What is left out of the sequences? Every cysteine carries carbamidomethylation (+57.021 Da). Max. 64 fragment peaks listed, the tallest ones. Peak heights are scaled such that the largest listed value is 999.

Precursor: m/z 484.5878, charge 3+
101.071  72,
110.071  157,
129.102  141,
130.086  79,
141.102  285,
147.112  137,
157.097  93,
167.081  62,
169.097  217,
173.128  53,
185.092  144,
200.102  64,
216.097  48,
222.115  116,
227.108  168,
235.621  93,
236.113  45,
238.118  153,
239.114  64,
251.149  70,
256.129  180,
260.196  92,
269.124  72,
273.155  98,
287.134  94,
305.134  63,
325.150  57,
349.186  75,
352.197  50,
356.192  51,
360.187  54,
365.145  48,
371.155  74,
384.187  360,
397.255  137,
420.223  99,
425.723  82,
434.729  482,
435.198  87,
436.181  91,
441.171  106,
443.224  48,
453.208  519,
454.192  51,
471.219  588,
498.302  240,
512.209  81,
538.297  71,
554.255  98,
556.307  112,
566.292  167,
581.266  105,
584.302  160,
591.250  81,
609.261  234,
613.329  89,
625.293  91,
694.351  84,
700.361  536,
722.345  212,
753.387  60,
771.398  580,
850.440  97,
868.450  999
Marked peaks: 147.112 y1 +K; 260.196 y2 +L; 397.255 y3 +H; 498.302 y4 +T; 613.329 y5 +D; 700.361 y6 +S; 771.398 y7 +A; 868.450 y8 +P; 434.729 y8++; 185.092 b2 +PS; 256.129 b3 +A; 384.187 b4 +Q; 471.219 b5 +S; 584.302 b6 +L; 129.102 y1-H2O; 130.086 y1-NH3; 753.387 y7-H2O; 850.440 y8-H2O; 425.723 y8-H2O++; 167.081 b2-H2O; 238.118 b3-H2O; 453.208 b5-H2O; 454.192 b5-NH3; 566.292 b6-H2O; 157.097 a2; 356.192 a4; 443.224 a5; 556.307 a6; 141.102 internal PA-CO; 169.097 internal PA; 200.102 internal AQ; 216.097 internal QS; 239.114 internal TH; 251.149 internal HL; 269.124 internal SAQ-H2O; 287.134 internal SAQ; 352.197 internal THL; 371.155 internal PASD; 441.171 internal SDTH; 609.261 internal PASDTH; 101.071 imm(Q); 110.071 imm(H)
First choice: PSAQSLPASDTHLK
Certainty: 99%
Modified residues: none
Chemical formula: C62H102N18O22
Precursor mass error: -0.0 ppm
Share of listed intensity explained: 80%
Cleavages seen: 12 of 13
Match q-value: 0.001
Source protein: Pregnancy zone protein (Pzp, Q61838)
Location: 572-585
Protein's organism: Mus musculus
Neutral mass: 1450.742 Da

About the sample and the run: The sample was taken from Mus musculus. Aged female mice were fed a high-fat diet with angiotensin II infusion to model HFpEF, then treated with semaglutide, vehicle or pair feeding, and compared with chow controls. Left ventricle and plasma proteomes were measured. Sample details: material: blood plasma. Protease used: trypsin. Precursor fragmentation: HCD.